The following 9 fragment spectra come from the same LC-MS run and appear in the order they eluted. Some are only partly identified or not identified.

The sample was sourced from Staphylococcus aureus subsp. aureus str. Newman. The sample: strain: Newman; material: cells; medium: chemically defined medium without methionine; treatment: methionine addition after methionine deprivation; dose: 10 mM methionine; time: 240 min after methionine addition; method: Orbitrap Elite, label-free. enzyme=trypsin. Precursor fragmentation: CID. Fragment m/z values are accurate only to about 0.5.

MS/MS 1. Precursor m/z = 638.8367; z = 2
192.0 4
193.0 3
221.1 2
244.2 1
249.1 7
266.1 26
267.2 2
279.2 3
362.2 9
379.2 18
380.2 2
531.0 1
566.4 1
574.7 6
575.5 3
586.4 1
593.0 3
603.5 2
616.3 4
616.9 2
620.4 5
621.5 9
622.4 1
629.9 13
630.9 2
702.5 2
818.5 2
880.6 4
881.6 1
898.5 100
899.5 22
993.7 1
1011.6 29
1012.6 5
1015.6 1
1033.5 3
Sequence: (cam)-AHLPVNENTPK - 0.45; else AH(cam)LPVNENTPK - 0.25
Neutral mass: 1275.659 Da
Interpreted peaks (top candidate): y2+ 244.2, y8+ 898.5, y9+ 1011.6, y10++ 574.7, b2+ 266.1, b3+ 379.2, b5+ 575.5, b7+ 818.5, b9+ 1033.5, y8-H2O+ 880.6, b2-NH3+ 249.1, b3-NH3+ 362.2, prec-H2O++ 629.9, b3+ iso1 380.2, y8+ iso1 899.5, y9+ iso1 1012.6

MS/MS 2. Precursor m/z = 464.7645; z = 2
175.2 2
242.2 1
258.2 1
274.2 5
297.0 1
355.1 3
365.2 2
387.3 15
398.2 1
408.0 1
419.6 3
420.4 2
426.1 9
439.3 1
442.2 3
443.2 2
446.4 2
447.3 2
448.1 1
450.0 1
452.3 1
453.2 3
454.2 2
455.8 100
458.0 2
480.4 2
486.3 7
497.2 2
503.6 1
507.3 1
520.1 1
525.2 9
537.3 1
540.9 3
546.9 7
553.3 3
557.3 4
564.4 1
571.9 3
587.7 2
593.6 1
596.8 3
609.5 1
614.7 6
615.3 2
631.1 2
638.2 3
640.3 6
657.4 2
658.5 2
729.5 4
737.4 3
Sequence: QAN(deam)GAVLVR - 0.95
Monoisotopic mass: 927.5138 Da; Precursor error: +0.7 ppm; Neutral mass: 927.514 Da
Interpreted peaks: y2+ 274.2, y3+ 387.3, y4+ 486.3, y5+ 557.3, y7+ 729.5, y7++ 365.2, b4-NH3+ 355.1, b5-NH3+ 426.1, b6-NH3+ 525.2, b7-NH3+ 638.2, b8-NH3+ 737.4, prec-H2O++ 455.8

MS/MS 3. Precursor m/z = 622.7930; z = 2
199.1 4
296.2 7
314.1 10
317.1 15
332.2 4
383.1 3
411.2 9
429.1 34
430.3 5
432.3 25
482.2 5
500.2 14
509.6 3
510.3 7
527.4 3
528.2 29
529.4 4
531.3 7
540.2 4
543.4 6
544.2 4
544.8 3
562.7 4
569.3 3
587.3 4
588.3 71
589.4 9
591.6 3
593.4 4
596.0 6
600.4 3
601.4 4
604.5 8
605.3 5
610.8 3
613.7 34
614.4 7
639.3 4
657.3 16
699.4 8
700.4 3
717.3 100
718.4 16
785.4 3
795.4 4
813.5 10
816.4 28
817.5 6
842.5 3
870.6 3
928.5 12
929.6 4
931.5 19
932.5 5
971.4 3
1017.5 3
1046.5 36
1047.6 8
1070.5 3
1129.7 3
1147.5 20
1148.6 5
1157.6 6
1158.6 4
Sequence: PTDDVEGVDAAR - 0.99
Monoisotopic mass: 1243.5681 Da; Precursor error: +2.7 ppm; Neutral mass: 1243.571 Da; Cleavage: one end was not made by the enzyme
Interpreted peaks: y3+ 317.1, y4+ 432.3, y5+ 531.3, y6+ 588.3, y7+ 717.3, y8+ 816.4, y9+ 931.5, y10+ 1046.5, y11+ 1147.5, b2+ 199.1, b3+ 314.1, b4+ 429.1, b5+ 528.2, b6+ 657.3, b8+ 813.5, b9+ 928.5, b11+ 1070.5, y7-H2O+ 699.4, b3-H2O+ 296.2, b4-H2O+ 411.2, b5-H2O+ 510.3, b6-H2O+ 639.3, b8-H2O+ 795.4, a5+ 500.2, a8+ 785.4, a10+ 971.4, prec-H2O++ 613.7, b4+ iso1 430.3, b5+ iso1 529.4, y6+ iso1 589.4, y7+ iso1 718.4, y8+ iso1 817.5, b9+ iso1 929.6, y9+ iso1 932.5, y10+ iso1 1047.6, y11+ iso1 1148.6

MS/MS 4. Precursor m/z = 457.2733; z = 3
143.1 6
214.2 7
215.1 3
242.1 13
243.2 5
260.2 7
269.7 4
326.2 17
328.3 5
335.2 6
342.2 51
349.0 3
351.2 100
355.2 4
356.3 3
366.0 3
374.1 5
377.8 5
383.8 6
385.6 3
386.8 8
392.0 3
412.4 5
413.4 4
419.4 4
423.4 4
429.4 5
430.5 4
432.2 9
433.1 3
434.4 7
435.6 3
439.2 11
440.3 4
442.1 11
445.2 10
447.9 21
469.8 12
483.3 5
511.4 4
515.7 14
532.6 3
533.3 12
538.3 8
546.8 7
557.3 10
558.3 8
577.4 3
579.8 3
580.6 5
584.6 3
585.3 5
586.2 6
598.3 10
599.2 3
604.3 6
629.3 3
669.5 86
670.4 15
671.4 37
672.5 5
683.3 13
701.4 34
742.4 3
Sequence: (cam)-KVLISAPATGDLK - 0.50; else K(cam)VLISAPATGDLK - 0.20
Neutral mass: 1368.798 Da
Interpreted peaks (top candidate): y2+ 260.2, y4+ 432.2, y5+ 533.3, y6+ 604.3, y7+ 701.4, y7++ 351.2, b4+ 511.4, b5+ 598.3, b6+ 669.5, b9++ 469.8, y2-H2O+ 242.1, y7-H2O+ 683.3, y7-H2O++ 342.2, b6-H2O++ 326.2, y4+ iso1 433.1, b5+ iso1 599.2, b6+ iso1 670.4

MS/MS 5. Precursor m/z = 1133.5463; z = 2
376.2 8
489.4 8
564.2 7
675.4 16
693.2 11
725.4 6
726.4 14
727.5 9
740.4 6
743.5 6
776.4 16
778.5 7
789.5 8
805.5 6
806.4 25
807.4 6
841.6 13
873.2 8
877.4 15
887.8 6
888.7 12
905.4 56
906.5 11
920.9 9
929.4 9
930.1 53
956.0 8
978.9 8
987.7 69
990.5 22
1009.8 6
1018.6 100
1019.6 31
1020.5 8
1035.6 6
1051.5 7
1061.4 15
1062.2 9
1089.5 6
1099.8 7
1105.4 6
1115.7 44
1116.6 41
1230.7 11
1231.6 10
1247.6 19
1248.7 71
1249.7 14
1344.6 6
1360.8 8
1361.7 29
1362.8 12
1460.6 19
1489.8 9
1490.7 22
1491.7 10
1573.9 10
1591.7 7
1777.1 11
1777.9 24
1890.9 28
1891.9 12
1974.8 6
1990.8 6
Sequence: YEDREIVINN(deam)NETGEITQK - 0.40; else YEDREIVIN(deam)NNETGEITQK - 0.10; else YEDREIVINNN(deam)ETGEITQK - 0.05
Neutral mass: 2265.078 Da
Interpreted peaks (top candidate): y3+ 376.2, y4+ 489.4, y6+ 675.4, y7+ 776.4, y9+ 1019.6, y11+ 1248.7, y13+ 1460.6, y14+ 1573.9, y16++ 930.1, y17++ 987.7, b4+ 564.2, b5+ 693.2, b6+ 806.4, b8+ 1018.6, b10+ 1247.6, b12+ 1490.7, b13+ 1591.7, b15+ 1777.9, b16+ 1890.9, b6-NH3+ 789.5, b17-NH3+ 1974.8, a6+ 778.5, a7+ 877.4, a8+ 990.5, y8+ or b7+ 905.4, b10-NH3+ or y11-H2O+ 1230.7, y12+ or b11+ 1361.7, b6+ iso1 807.4, y9+ iso1 1020.5, y11+ iso1 1249.7, b12+ iso1 1491.7, b16+ iso1 1891.9

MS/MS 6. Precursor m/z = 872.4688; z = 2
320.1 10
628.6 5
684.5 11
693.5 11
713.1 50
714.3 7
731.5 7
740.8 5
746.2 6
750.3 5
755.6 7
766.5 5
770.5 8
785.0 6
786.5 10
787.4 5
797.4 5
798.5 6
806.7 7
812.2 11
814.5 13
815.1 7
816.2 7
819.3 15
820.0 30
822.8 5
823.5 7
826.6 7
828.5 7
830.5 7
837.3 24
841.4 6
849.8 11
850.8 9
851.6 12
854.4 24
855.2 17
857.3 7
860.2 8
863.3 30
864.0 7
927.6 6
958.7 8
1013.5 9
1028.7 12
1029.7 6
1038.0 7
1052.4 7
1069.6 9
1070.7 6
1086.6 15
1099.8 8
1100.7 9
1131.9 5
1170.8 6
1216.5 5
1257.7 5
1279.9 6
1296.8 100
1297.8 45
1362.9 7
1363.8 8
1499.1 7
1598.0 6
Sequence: (cam)-FDKPIQQVNEELVK - 0.65; else FD(cam)KPIQQVNEELVK - 0.05
Neutral mass: 1742.923 Da
Interpreted peaks (top candidate): y6+ 731.5, y7+ 830.5, y8+ 958.7, y9+ 1086.6, y11+ 1296.8, y12++ 713.1, y13++ 770.5, b2+ 320.1, b6+ 786.5, b8+ 1013.5, b11++ 693.5, b13+ 1598.0, y9-NH3+ 1069.6, b11-H2O++ 684.5, prec-H2O++ 863.3, b6+ iso1 787.4, y9-NH3+ iso1 1070.7, y11+ iso1 1297.8

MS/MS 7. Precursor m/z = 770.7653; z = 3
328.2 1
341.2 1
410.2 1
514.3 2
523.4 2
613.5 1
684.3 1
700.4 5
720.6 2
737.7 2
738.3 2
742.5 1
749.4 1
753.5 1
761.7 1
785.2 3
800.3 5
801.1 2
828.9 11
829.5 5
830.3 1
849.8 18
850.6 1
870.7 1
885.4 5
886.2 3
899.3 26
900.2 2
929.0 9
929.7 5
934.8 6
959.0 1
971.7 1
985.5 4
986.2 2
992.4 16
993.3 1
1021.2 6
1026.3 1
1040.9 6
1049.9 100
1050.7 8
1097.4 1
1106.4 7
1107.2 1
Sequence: VLDN(deam)AVEELELITGQKPLVTK - 0.95
Monoisotopic mass: 2309.2730 Da; Precursor error: +0.5 ppm; Neutral mass: 2309.274 Da
Interpreted peaks: y14++ 785.2, y15++ 849.8, y16++ 899.3, y17++ 934.8, y18++ 992.4, y19++ 1049.9, y19+++ 700.4, y20++ 1106.4

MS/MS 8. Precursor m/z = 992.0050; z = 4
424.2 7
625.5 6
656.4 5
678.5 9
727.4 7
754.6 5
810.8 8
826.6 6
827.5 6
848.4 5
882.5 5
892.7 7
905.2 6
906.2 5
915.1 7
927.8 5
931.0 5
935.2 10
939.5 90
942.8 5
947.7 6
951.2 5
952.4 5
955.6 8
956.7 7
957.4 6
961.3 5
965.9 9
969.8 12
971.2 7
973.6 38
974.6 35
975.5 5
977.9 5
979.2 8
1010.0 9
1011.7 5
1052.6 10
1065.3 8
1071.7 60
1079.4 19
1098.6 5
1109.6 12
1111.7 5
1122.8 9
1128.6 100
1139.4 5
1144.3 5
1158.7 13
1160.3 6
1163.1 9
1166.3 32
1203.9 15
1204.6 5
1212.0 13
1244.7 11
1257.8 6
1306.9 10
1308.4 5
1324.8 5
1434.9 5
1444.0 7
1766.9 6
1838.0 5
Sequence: DIQILGIGEN(deam)GHIGFNEPGTPFDSVTHIVDLTESTIK - 0.25; else DIQILGIGENGHIGFNEPGTPFDSVTHIVDLTESTIK picked at isotope +1 - 0.10
Neutral mass: 3963.991 Da
Interpreted peaks (top candidate): y6+ 678.5, y20++ 1079.4, y26+++ 952.4, y28+++ 1010.0, y29+++ 1052.6, y30+++ 1071.7, y31+++ 1109.6, y32+++ 1128.6, y33+++ 1166.3, b9+ 939.5, b11+ 1111.7, b17++ 905.2, b23++ 1212.0, y34+++ or b23-NH3++ 1203.9

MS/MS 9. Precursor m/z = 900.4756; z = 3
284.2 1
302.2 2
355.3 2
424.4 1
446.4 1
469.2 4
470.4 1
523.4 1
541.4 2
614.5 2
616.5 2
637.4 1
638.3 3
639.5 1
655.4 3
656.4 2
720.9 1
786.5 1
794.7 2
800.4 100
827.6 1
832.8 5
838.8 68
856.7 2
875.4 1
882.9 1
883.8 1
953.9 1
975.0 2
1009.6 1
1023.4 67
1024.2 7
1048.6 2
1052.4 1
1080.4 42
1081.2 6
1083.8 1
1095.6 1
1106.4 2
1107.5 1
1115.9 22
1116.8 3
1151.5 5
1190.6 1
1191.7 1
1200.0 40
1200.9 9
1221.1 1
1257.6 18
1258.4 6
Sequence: SVDPAANPYMALAAILEAGLDGIK(cam)NK - 0.25; else SVDPAANPYMALAAILEAGLDGIKNK(cam) - 0.05
Neutral mass: 2698.405 Da
Interpreted peaks (top candidate): y18++ 975.0, y19++ 1023.4, y20++ 1080.4, y21++ 1115.9, y22++ 1151.5, y23++ 1200.0, y24++ 1257.6, y24+++ 838.8, b7+ 655.4, b7-NH3+ 638.3, b7-NH3+ iso1 639.5, b7+ iso1 656.4